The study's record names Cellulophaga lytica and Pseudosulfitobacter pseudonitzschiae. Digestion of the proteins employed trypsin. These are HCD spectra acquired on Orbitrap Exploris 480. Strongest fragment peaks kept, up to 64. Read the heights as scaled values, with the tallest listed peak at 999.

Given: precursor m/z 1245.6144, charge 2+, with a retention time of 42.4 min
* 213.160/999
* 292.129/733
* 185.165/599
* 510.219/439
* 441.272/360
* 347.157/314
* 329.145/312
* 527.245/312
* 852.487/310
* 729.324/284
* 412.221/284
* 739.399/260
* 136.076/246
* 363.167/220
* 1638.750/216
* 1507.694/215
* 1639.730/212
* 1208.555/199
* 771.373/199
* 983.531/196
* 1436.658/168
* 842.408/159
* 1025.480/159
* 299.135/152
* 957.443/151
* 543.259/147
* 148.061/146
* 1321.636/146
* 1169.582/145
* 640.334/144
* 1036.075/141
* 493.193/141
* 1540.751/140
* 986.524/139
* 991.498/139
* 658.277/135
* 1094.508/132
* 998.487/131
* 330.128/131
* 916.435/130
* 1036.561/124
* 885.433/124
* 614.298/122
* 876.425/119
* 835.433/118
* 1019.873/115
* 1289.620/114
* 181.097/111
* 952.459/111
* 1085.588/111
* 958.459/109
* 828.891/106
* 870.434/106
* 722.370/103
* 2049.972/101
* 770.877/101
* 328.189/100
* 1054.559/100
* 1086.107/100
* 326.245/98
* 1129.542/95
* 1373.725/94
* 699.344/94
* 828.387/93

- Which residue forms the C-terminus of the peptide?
  Glutamate, symbol E.

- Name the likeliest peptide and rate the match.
  IVIDPSNLMADINKENNVYQAE
How sure: 99%

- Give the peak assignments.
  136.076,Y immonium
148.061,y1
185.165,a2
213.160,b2
292.129,internal YQ
299.135,internal PSN
326.245,b3
328.189,internal VID
329.145,y3-H2O
330.128,y3-NH3
347.157,y3
363.167,internal YQA
412.221,internal PSNL
441.272,b4
493.193,y4-NH3
510.219,y4
543.259,internal PSNLM
614.298,internal PSNLMA
722.370,b7-NH3
739.399,b7
852.487,b8
876.425,y15 2+
983.531,b9
1025.480,y18 2+
1036.561,b10-H2O
1054.559,b10
1094.508,y9
1169.582,b11
1208.555,y10
1321.636,y11
1436.658,y12
1507.694,y13
1638.750,y14
2049.972,y18